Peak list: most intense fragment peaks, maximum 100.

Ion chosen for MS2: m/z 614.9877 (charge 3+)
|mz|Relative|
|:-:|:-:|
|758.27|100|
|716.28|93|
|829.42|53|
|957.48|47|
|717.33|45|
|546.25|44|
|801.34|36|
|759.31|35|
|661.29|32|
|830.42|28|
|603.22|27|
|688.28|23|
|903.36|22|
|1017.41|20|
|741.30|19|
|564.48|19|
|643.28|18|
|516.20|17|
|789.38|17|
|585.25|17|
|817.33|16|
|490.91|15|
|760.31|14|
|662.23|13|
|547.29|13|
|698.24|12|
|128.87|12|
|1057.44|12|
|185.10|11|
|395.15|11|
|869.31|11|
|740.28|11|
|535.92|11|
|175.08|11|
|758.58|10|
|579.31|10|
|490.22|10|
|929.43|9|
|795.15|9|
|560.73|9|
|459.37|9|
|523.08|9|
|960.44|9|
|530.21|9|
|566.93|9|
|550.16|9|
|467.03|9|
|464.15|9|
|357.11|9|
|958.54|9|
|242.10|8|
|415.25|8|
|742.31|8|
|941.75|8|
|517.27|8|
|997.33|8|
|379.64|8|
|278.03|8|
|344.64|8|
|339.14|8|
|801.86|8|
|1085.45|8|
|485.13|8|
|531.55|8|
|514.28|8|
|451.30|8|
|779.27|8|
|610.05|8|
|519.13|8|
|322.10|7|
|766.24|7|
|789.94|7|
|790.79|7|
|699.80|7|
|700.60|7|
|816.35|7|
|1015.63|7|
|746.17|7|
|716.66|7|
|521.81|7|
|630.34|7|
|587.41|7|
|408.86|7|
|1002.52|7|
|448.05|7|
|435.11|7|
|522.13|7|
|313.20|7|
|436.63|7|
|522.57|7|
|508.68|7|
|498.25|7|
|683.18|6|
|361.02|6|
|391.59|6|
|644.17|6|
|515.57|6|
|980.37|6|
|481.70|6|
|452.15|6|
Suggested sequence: unidentified
Observed mass: 1841.941 Da

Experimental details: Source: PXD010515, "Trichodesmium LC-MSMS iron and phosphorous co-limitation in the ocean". Taxonomy: Trichodesmium erythraeum IMS101. Enzymatic digestion was performed using trypsin. The instrument was Orbitrap Fusion. Fragment tolerance: 0.5 m/z.